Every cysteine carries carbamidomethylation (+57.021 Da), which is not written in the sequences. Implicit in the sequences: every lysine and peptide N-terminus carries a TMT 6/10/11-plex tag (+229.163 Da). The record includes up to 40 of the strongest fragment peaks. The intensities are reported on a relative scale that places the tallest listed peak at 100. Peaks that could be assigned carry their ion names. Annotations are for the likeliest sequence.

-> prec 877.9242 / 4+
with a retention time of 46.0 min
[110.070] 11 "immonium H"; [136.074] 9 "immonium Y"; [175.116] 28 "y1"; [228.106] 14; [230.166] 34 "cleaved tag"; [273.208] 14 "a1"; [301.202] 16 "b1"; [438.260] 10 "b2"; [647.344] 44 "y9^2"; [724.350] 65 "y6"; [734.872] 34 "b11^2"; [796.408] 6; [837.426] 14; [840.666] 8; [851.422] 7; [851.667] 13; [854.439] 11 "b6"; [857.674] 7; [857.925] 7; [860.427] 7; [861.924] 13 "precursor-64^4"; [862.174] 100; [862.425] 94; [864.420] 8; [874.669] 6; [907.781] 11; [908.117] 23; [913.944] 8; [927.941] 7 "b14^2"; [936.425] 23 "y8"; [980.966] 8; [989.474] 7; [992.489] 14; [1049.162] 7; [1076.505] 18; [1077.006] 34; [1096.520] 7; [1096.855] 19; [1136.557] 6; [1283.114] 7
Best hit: AHSTVETERLDQEEM[Oxidation]VDKPDIGSYER [90%]
Modifications: oxidation on M15; Calculated mass: 3507.7193 Da; Error: -14.7 ppm; Bond coverage: 9 of 25; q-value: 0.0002; From protein: DmX-like protein 2 (Dmxl2, Q8BPN8); Order not fixed by the main ion series: S3-E6, T7-D11, Q12-E14, M15-D17, P19-D20, I21-E25

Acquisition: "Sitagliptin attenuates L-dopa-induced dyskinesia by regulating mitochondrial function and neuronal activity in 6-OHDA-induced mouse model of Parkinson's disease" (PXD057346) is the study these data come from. The analysed material came from Mus musculus. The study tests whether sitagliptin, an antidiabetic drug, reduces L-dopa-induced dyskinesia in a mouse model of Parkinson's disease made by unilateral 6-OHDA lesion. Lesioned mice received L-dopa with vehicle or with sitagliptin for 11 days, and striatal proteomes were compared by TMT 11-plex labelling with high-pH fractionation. Conditions of this sample: run type: fraction series; material: striatum; mixed conditions: vehicle + L-dopa and sitagliptin + L-dopa; fraction: fraction 09. Proteins were digested with trypsin. How were the spectra acquired? On Orbitrap Exploris 240, using HCD.